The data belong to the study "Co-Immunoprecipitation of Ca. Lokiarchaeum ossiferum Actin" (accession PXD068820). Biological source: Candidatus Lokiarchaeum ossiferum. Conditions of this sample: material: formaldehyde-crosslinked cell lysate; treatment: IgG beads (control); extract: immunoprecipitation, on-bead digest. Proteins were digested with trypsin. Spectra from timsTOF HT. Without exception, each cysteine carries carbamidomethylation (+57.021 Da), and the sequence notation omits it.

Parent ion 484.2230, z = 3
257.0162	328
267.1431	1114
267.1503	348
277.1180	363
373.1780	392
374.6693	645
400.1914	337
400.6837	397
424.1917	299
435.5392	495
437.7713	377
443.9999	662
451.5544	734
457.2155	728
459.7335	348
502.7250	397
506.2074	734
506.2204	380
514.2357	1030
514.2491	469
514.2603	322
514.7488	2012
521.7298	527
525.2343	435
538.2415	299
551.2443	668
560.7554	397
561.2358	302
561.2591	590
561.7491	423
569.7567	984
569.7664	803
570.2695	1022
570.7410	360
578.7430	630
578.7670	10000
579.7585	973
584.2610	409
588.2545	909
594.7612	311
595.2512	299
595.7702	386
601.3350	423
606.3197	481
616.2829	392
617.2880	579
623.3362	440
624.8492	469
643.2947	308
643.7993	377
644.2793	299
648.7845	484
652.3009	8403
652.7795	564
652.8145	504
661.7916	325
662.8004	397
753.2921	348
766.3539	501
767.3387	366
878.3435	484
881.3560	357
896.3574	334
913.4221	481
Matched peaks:
- 267.1503: a2
- 277.1180: int. FE
- 373.1780: y3-H2O
- 400.1914: y6 2+
- 424.1917: b3
- 506.2074: y4
- 514.2491: y8 2+
- 538.2415: int. RHDE
- 569.7567: y9-H2O 2+
- 578.7670: y9 2+
- 643.2947: y10-H2O 2+
- 643.7993: y10-H2O 2+ isotope
- 644.2793: b10-NH3 2+
- 652.3009: b5
- 652.7795: b10 2+
Peptide: FFELDRHDEDK, strong, 95%
Elemental formula: C64H91N17O22
Calculated monoisotopic mass: 1449.6525 Da
Matched intensity: 47%
Bond coverage: 5 of 10
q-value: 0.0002
From protein: HEAT repeat domain-containing protein (NEF87_002451, A0ABY6HRN5)
Location: 895-905
Species: Candidatus Lokiarchaeum
Stretches of unproven order: L4-D5, R6-H7, D8-D10